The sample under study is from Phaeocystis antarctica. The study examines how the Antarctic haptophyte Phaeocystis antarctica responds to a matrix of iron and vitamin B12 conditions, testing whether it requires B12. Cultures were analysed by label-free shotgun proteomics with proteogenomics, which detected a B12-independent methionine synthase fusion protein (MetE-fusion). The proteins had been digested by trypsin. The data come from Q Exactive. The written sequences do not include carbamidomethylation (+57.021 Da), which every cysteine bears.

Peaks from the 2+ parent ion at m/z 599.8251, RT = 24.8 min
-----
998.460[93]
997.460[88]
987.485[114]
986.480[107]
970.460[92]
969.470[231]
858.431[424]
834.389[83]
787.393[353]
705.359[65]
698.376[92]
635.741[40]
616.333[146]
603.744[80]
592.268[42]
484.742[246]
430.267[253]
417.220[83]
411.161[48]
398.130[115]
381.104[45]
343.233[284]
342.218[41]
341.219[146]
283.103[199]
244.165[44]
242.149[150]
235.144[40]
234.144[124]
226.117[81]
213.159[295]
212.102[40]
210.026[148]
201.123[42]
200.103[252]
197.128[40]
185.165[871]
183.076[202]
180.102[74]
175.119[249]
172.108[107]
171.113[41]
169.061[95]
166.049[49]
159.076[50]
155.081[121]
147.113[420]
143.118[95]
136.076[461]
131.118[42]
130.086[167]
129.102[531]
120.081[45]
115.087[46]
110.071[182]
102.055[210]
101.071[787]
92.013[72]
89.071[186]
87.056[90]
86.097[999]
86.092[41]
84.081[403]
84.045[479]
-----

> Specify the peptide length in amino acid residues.
The peptide is 12 residues long.

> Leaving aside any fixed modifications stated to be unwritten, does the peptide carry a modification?
No modifications to list.

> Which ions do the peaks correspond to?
{"y1 +K": 147.113, "y3 +PV": 343.233, "y4 +S": 430.267, "y6 +GE": 616.333, "y8 +GN": 787.393, "y9 +A": 858.431, "b2 +VL": 213.159, "b3 +Q": 341.219, "y1-H2O": 129.102, "y1-NH3": 130.086, "y10-NH3": 969.470, "y10-H2O++": 484.742, "a2": 185.165, "internal-QA-CO": 172.108, "internal-PV": 197.128, "internal-QA": 200.103, "internal-LQ": 242.149, "Imm-E-H2O": 84.045, "Imm-K-NH3": 84.081, "Imm-L/I": 86.097, "Imm-N": 87.056, "Imm-Q": 101.071, "Imm-E": 102.055}

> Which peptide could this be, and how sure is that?
1. VLQAGNGESPVK (99%)

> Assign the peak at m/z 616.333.
mz=616.333; ion=y6; description=the last 6 residues (GESPVK), charge 1+

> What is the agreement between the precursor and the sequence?
+0.2 ppm, based on a calculated m/z of 599.8250.

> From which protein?
peptidylprolyl isomerase (PANT1444_LOCUS13238, A0A7S0EVA3), residues 52 to 63.

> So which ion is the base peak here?
For m/z 86.097, the assignment is Imm-L/I: the immonium ion of leucine or isoleucine.